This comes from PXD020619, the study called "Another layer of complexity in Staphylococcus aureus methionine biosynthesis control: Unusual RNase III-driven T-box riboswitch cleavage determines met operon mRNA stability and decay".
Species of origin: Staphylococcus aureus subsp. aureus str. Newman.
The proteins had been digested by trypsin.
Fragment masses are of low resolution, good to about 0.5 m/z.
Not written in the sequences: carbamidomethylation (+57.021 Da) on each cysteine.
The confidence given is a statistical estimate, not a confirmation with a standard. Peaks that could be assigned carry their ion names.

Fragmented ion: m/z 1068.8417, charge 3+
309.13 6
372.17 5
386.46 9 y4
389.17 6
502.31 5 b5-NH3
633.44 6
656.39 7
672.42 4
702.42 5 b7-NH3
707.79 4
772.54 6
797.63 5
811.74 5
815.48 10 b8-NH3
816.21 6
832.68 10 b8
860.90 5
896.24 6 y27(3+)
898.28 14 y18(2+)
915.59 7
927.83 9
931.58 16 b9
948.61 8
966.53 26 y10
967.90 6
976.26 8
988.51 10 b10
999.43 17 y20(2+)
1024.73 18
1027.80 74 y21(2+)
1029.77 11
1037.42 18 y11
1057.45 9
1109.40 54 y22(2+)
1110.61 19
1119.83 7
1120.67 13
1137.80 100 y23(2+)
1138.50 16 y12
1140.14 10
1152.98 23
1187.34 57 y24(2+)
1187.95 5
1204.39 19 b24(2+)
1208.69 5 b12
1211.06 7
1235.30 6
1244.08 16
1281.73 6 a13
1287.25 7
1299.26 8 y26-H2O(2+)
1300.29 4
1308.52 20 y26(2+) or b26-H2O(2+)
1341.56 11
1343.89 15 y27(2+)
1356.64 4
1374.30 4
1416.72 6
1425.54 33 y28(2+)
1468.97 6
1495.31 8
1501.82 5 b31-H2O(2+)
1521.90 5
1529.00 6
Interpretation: GANIYAEIVGYGTTGDAYHITAPAPEGEGGSR[Label:13C(6)15N(4)]
ID confidence: 0.99
Elemental formula: C133[13C]6H208N34[15N]4O49; Mass error: -0.1 ppm; Explained intensity: 64%; Bonds covered: 13 of 31; Measured neutral mass: 3203.503 Da; Order not shown by the fragments: G1-I4, A6-I8, G15-I20, P23-A24, P25-E28, G29-R32